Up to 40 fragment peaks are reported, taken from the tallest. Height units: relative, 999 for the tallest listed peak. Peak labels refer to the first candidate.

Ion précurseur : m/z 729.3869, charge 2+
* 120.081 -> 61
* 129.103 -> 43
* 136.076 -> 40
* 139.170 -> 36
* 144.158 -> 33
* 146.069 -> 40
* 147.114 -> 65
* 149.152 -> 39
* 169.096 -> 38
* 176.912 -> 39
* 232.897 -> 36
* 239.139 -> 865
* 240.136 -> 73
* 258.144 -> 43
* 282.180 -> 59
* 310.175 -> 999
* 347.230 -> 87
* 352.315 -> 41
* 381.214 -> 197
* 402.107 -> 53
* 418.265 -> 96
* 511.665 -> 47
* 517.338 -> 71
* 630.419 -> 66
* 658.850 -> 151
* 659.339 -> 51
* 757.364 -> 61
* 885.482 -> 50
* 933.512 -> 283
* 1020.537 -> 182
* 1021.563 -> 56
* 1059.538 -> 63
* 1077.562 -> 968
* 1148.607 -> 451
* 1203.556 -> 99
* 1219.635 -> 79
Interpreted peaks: 147.114 -> y1+ +K; 347.230 -> y3+ +TV; 418.265 -> y4+ +A; 517.338 -> y5+ +V; 630.419 -> y6+ +I; 933.512 -> y9+ +GDM; 1020.537 -> y10+ +S; 1077.562 -> y11+ +G; 1148.607 -> y12+ +A; 1219.635 -> y13+ +A; 658.850 -> y14++ +P; 239.139 -> b2+ +(fo)-LP; 310.175 -> b3+ +A; 381.214 -> b4+ +A; 129.103 -> y1-H2O+; 1059.538 -> y11-H2O+; 282.180 -> a3+; 169.096 -> PA internal; 240.136 -> PAA internal
Best match: (fo)-LPAAGSGDMIVATVK
Conf.: 90%
PTMs: formylation on the N-terminus; Formula: C63H108N16O21S; Theoretical neutral mass: 1456.7596 Da; Bond coverage: 11 of 14; From protein: Large ribosomal subunit protein uL14 (LOC118279949, Q962Y9); Protein positions: 52-66; Organism: Spodoptera frugiperda; Measured neutral mass: 1456.759 Da

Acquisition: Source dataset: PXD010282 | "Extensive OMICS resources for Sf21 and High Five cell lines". Species in the dataset: Spodoptera frugiperda and Trichoplusia ni. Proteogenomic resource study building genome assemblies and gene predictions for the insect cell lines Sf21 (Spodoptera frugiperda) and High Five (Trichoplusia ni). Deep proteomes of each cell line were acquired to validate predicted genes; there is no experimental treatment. Recorded for this sample: strain: High Five; material: cells; extract: tryptic peptides, high pH reversed-phase prefractionated; method: MaxQuant Andromeda peak list, HCD FTMS. Digestion enzyme: trypsin. Where isotope peaks gave a fragment's charge, it was converted to its singly charged m/z.